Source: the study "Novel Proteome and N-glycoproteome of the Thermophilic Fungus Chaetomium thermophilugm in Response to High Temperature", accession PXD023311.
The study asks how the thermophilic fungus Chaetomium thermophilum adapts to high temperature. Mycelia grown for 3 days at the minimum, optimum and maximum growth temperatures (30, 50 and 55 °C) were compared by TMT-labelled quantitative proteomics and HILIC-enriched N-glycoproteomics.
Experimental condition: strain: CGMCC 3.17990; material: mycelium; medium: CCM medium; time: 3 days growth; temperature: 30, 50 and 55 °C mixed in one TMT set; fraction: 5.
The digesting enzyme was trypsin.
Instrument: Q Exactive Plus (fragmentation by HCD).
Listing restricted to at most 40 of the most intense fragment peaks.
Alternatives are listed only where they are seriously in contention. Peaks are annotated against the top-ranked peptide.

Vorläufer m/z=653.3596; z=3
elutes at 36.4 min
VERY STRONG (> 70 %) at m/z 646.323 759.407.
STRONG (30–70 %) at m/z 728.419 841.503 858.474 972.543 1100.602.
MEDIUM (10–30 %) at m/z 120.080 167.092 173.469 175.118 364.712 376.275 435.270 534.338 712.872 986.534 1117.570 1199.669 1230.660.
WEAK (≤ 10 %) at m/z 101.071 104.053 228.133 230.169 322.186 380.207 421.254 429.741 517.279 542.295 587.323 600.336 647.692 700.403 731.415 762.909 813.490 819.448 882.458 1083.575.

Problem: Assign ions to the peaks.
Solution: {"immonium Q": 101.071, "immonium M": 104.053, "immonium F": 120.080, "y1": 175.118, "VQ internal": 228.133, "cleaved tag": 230.169, "y2": 322.186, "y5++": 364.712, "y6++": 421.254, "y3": 435.270, "b3": 517.279, "y4": 534.338, "y8-NH3++": 542.295, "y9++": 600.336, "b4": 646.323, "precursor-NH3+++": 647.692, "b10++": 712.872, "y5": 728.419, "a5": 731.415, "b5": 759.407, "y6": 841.503, "b6": 858.474, "y7": 972.543, "b7": 986.534, "y8-NH3": 1083.575, "y8": 1100.602, "b8": 1117.570, "y9": 1199.669, "b9": 1230.660}

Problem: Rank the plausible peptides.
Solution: (tmt)-EASEIVQMLH(cam)VLFR [90%]

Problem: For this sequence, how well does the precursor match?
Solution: The mass error is -4.5 ppm, as the calculated m/z is 653.3625.